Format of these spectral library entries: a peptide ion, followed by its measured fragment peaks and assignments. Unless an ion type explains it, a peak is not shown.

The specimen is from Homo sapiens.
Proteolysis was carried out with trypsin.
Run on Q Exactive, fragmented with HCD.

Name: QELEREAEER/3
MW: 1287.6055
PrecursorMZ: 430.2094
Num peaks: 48
101.071 38 a1
102.055 142 Imm-E
112.087 56 Imm-R-NH3
158.092 57 y1-NH3
175.119 255 y1
215.139 31 EL-CO internal
230.113 42 a2
240.098 95 b2-H2O
241.082 104 b2-NH3
243.134 31 EL internal
258.108 23 b2
286.150 60 y2-H2O
287.135 28 y2-NH3
304.161 433 y2
319.666 28 b5-H2O 2+
353.182 32 b3-H2O
354.165 28 b3-NH3
384.188 21 b6-H2O 2+
386.190 45 y6-H2O 2+
386.683 37 y6-NH3 2+
395.196 328 y6 2+
399.234 25 LER internal
415.193 54 y3-H2O
419.705 25 b7-H2O 2+
424.205 999 p-H2O 3+
433.204 144 y3
450.711 260 y7-H2O 2+
459.717 567 y7 2+
482.224 29 b4-H2O
484.227 99 b8-H2O 2+
486.230 46 y4-H2O
504.240 152 y4
507.253 54 y8-H2O 2+
516.259 775 y8 2+
528.278 25 ELER internal
548.749 38 b9-H2O 2+
557.754 48 b9 2+
571.775 92 y9-H2O 2+
580.780 182 y9 2+
615.272 123 y5-H2O
633.283 131 y5
639.309 55 b5-NH3
768.350 44 b6-NH3
772.357 36 y6-NH3
839.390 36 b7-NH3
901.399 38 y7-NH3
968.432 38 b8-NH3
1097.470 11 b9-NH3
Estimated confidence: very strong

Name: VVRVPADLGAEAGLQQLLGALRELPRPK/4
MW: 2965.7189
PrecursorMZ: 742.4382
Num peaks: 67
101.071 57 Imm-Q
102.055 69 Imm-E
129.066 65 GA internal
129.102 34 y1-H2O
141.102 18 PA-CO internal
143.118 37 LG-CO internal
169.097 23 PA internal
171.113 34 LG internal
171.149 29 a2
173.092 30 AE-CO internal
199.144 20 b2
201.087 91 AE internal
242.150 50 LQ internal
244.165 19 y2
257.124 19 QQ internal
258.108 71 GAE internal
272.124 17 AEA internal
284.124 41 PAD internal
329.145 23 GAEA internal
355.246 35 b3
369.218 55 b7 2+
370.207 21 LQQ internal
397.209 19 PADL internal
425.761 69 b8 2+
445.266 25 b9-H2O 2+
454.272 330 b9 2+
454.311 54 b4
489.790 213 b10 2+
497.319 35 y4
540.343 23 y9 2+
545.306 21 b11-H2O 2+
554.311 120 b11 2+
568.848 139 y10 2+
589.829 43 b12 2+
610.405 44 y5
618.340 55 b13 2+
622.403 41 b6
625.391 147 y11 2+
681.931 187 y12 2+
736.956 17 y13-H2O 2+
737.429 477 b7
738.185 36 p-NH3 4+
745.960 373 y13 2+
800.983 19 y14-H2O 2+
801.478 123 y14-NH3 2+
809.990 571 y14 2+
850.514 181 b8
866.530 238 y15 2+
886.531 84 y16-NH3 2+
895.042 999 y16 2+
907.535 315 b9
922.049 56 y17-NH3 2+
930.561 599 y17 2+
950.578 60 a10
978.571 218 b10
986.075 53 y18-H2O 2+
986.576 84 y18-NH3 2+
995.082 344 y18 2+
1030.600 72 y19 2+
1050.607 37 y20-NH3 2+
1059.112 135 y20 2+
1079.618 24 a11
1107.615 122 b11
1119.664 20 y10-NH3
1178.653 42 b12
1235.673 108 b13
1348.758 18 b14
Estimated confidence: very strong

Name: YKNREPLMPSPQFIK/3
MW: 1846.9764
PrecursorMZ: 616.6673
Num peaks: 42
101.071 44 Imm-Q
102.055 50 Imm-E
104.053 198 Imm-M
120.081 225 Imm-F
129.102 628 y1-H2O
130.086 154 y1-NH3
136.076 441 Imm-Y
147.113 226 y1
157.097 99 PS-CO internal
183.149 143 PL-CO internal
185.092 109 PS internal
211.144 106 PL internal
226.118 126 PQ internal
260.197 43 y2
346.179 111 b5 2+
373.187 133 PQF internal
394.706 65 b6 2+
407.265 89 y3
408.734 212 y7 2+
410.202 66 PSPQ internal
451.247 266 b7 2+
486.271 88 PQFI internal
516.768 202 b8 2+
557.272 125 PSPQF internal
562.310 36 b4
608.812 47 b10 2+
610.995 34 p-NH3 3+
632.375 523 y5
663.358 57 a5
670.355 91 PSPQFI internal
674.318 40 b5-NH3
691.351 291 b5
719.407 192 y6
778.915 150 y13 2+
794.900 36 b13 2+
798.451 55 y7-H2O
816.459 999 y7
873.493 127 a7
901.488 292 b7
947.502 138 y8
1004.534 114 a8
1032.528 285 b8
Estimated confidence: very strong

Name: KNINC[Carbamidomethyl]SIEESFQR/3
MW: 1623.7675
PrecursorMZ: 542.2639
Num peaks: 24
101.071 52 Imm-Q
102.055 185 Imm-E
120.081 288 Imm-F
133.043 70 Imm-C(cam)
175.119 276 y1
235.640 55 b4 2+
286.151 96 y2-NH3
303.177 146 y2
315.655 51 b5 2+
356.230 71 b3
450.246 142 y3
453.245 89 b4-NH3
470.272 80 b4
537.277 410 y4
630.302 96 b5
648.307 81 y5-H2O
666.319 518 y5
699.323 149 b6-H2O
700.309 96 b6-NH3
717.333 308 b6
777.351 245 y6-H2O
795.361 999 y6
830.417 134 b7
908.446 158 y7
Estimated confidence: very strong

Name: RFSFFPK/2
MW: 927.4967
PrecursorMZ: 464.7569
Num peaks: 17
101.107 49 Imm-K
112.087 43 Imm-R-NH3
120.081 999 Imm-F
129.102 406 y1-H2O
130.086 109 y1-NH3
147.113 231 y1
226.155 188 y2-H2O
227.138 50 y2-NH3
244.166 567 y2
391.207 66 b3
391.233 14 y3
510.282 155 a4
521.249 25 b4-NH3
538.277 482 b4
657.350 896 a5
668.317 38 b5-NH3
685.344 850 b5
Estimated confidence: strong